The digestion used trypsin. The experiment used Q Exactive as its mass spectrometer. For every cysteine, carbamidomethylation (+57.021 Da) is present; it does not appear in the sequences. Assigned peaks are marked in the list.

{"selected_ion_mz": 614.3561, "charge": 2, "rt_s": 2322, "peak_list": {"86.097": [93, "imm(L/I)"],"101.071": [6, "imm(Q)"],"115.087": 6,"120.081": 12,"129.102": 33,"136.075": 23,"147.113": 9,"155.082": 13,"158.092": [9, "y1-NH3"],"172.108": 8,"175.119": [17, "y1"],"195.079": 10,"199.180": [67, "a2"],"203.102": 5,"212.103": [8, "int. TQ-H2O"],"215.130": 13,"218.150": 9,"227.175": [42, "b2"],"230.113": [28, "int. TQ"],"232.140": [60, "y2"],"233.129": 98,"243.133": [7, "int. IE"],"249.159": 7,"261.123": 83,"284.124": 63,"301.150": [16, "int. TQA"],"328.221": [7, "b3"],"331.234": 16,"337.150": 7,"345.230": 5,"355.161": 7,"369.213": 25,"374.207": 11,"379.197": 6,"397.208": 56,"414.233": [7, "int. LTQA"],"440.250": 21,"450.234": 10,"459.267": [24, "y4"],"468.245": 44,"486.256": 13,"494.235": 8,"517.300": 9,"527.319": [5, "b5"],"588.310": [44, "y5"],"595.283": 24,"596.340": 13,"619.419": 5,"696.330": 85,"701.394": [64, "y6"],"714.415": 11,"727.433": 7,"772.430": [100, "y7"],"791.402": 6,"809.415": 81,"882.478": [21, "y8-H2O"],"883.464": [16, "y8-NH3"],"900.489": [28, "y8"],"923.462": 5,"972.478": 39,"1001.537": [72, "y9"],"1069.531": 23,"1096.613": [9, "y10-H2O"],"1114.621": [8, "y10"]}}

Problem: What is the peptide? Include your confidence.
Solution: ILTQAIENLGR (99%)

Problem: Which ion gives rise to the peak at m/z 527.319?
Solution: What appears at m/z 527.319 is b5, namely the first 5 residues (ILTQA), charge 1+.

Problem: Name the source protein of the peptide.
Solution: Glutamate decarboxylase (LOC112291391, A0A2K1JIQ4, Physcomitrium patens), residues 357 to 367.